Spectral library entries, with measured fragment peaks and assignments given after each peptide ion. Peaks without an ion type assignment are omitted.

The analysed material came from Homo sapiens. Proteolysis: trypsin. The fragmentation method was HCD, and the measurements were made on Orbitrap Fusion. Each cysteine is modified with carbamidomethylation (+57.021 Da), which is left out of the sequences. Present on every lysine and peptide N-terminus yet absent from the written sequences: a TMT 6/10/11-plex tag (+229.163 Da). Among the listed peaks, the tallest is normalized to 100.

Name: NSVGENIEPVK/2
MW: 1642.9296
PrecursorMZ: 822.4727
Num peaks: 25
230.170 95 tag ion
316.219 8 a1
344.213 27 b1
376.275 62 y1
403.250 17 a2
431.244 38 b2
502.319 18 a3
530.314 23 b3
572.396 100 y3
587.334 12 b4
688.378 11 a5
701.439 20 y4
716.379 22 b5
802.427 7 a6
813.459 7 p-H2O 2+
813.963 16 p-NH3 2+
830.420 50 b6
915.505 12 a7
928.569 9 y6
943.500 24 b7
1044.549 8 a8
1072.545 42 b8
1114.629 16 y8
1268.668 6 b10
1300.728 7 y10
Estimated confidence: 99%